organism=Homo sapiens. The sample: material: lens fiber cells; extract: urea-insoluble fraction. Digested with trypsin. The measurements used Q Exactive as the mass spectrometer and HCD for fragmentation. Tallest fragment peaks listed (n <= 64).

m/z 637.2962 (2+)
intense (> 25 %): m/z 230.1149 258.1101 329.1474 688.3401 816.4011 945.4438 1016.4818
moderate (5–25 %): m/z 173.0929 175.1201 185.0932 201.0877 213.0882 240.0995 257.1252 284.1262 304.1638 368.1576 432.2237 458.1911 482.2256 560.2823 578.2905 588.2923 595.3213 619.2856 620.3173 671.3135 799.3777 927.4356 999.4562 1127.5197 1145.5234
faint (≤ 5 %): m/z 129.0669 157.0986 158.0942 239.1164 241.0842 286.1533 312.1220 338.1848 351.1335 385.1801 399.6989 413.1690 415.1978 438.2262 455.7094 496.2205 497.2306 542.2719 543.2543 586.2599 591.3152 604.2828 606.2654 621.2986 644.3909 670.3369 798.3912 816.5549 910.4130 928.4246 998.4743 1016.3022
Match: (+57.02)-AEAEQQQQER
Certainty: more likely than not
Fragment matches:
  175.1201 y1
  304.1638 y2
  432.2237 y3
  560.2823 y4
  688.3401 y5
  816.4011 y6
  945.4438 y7
  1016.4818 y8
  1145.5234 y9
  129.0669 b1
  258.1101 b2
  329.1474 b3
  458.1911 b4
  158.0942 y1-NH3
  286.1533 y2-H2O
  415.1978 y3-NH3
  542.2719 y4-H2O
  543.2543 y4-NH3
  670.3369 y5-H2O
  671.3135 y5-NH3
  798.3912 y6-H2O
  799.3777 y6-NH3
  399.6989 y6-H2O^2
  927.4356 y7-H2O
  928.4246 y7-NH3
  998.4743 y8-H2O
  999.4562 y8-NH3
  1127.5197 y9-H2O
  240.0995 b2-H2O
  230.1149 a2
  173.0929 int. EA-CO
  201.0877 int. EA
  257.1252 int. QQ